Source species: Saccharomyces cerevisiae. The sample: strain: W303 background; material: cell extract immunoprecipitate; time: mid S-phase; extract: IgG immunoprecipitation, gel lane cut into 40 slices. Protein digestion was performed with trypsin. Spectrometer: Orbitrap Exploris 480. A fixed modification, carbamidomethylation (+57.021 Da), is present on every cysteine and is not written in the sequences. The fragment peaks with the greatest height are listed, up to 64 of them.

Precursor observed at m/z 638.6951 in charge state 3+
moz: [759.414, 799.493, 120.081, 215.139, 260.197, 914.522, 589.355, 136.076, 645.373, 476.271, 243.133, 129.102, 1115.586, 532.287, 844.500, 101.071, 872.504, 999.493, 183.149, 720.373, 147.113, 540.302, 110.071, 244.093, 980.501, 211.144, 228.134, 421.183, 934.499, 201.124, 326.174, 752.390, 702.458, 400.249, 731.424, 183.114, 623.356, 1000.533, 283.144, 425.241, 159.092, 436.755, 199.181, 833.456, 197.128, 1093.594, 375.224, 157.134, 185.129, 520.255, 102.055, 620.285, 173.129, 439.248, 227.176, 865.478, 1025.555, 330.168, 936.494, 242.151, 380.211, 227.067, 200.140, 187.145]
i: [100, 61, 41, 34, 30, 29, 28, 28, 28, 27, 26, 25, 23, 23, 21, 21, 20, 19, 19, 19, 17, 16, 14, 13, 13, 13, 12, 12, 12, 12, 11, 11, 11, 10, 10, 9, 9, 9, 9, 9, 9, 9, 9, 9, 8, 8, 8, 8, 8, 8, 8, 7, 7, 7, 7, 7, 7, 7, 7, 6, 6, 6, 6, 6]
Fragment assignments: 147.113: y1 +K | 260.197: y2 +L | 375.224: y3 +D | 476.271: y4 +T | 589.355: y5 +I | 799.493: y7 +PI | 400.249: y7^2+ | 914.522: y8 +D | 532.287: b4 | 645.373: b5 +L | 759.414: b6 +N | 380.211: b6^2+ | 872.504: b7 +L | 436.755: b7^2+ | 1115.586: b9 +QD | 129.102: y1-H2O | 1025.555: y9-NH3 | 120.081: b2-NH3^2+ | 731.424: a6 | 844.500: a7 | 183.149: internal PI-CO | 187.145: internal IT-CO | 197.128: internal IT-H2O | 199.181: internal II-CO | 200.140: internal LN-CO | 211.144: internal PI | 215.139: internal IT | 227.176: internal II | 228.134: internal LN | 242.151: internal LQ | 244.093: internal QD | 326.174: internal DPI | 330.168: internal ITD | 540.302: internal PIITD | 101.071: immonium Q | 102.055: immonium E
Top hit: VRFELNLQDPIITDLK
Posterior probability: 99%
Other contenders: -
Mods: none
Formula: C87H144N22O26
Theoretical neutral mass: 1913.0622 Da
Matched intensity: 70%
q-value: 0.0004
Protein's organism: Saccharomyces cerevisiae
Precursor neutral mass: 1913.063 Da
Residues the ladder does not order: V1-E4, P10-I11
Apparently also in the isolation window: ELVTLSLVCNK/2 at m/z 638.35, with 243.133: b2 | 520.255: y4 | 720.373: y6 | 833.456: y7 | 934.499: y8